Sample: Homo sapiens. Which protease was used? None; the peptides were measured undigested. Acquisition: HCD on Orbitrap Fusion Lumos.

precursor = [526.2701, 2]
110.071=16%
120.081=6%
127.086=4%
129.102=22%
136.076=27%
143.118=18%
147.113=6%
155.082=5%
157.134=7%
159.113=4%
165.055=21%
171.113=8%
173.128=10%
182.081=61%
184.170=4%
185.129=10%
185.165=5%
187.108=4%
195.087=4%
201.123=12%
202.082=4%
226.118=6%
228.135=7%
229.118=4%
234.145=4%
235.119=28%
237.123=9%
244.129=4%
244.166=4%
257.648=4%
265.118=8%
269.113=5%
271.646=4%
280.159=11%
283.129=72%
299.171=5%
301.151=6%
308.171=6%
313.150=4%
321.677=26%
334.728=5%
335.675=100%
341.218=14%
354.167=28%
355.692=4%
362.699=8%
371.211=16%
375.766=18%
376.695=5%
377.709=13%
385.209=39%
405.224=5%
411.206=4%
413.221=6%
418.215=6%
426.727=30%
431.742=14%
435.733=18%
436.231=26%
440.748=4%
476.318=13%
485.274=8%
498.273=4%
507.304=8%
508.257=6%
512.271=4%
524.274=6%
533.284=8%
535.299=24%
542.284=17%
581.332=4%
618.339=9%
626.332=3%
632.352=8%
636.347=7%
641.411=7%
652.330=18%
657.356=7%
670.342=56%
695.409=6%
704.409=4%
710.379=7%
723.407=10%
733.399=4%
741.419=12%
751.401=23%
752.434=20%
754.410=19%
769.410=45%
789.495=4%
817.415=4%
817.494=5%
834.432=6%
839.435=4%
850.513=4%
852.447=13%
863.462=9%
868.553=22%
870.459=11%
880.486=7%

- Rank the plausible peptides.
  {"HPHGLQVTY": "near certain"}

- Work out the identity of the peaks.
  b6 2+ at 335.68, y2 at 283.13, y1 at 182.08, b6 at 670.34, b7 at 769.41, b7 2+ at 385.21, b8-H2O 2+ at 426.73, b2 at 235.12, b3-H2O at 354.17, Y immonium at 136.08, internal HGLQ at 436.23, b7-H2O at 751.40, internal GL-CO at 143.12, b8 2+ at 435.73, b6-H2O at 652.33, b5 at 542.28, H immonium at 110.07, internal LQV at 341.22, b8-H2O at 852.45, internal VT at 201.12, a7 at 741.42, b8 at 870.46, internal VT-CO at 173.13, internal PHGLQV at 632.35, y2-H2O at 265.12, internal GL at 171.11, internal PHGLQ at 533.28, internal QV at 228.14, b5-H2O at 524.27, internal HGL at 308.17, b7-NH3 2+ at 376.70, internal GLQ at 299.17, internal PHGL at 405.22, b5 2+ at 271.65, internal HG at 195.09, y7 at 817.42

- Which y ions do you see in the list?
  y1, y2 and y7.

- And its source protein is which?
  Arf-GAP with dual PH domain-containing protein 1 (ADAP1, O75689), residues 191 to 199.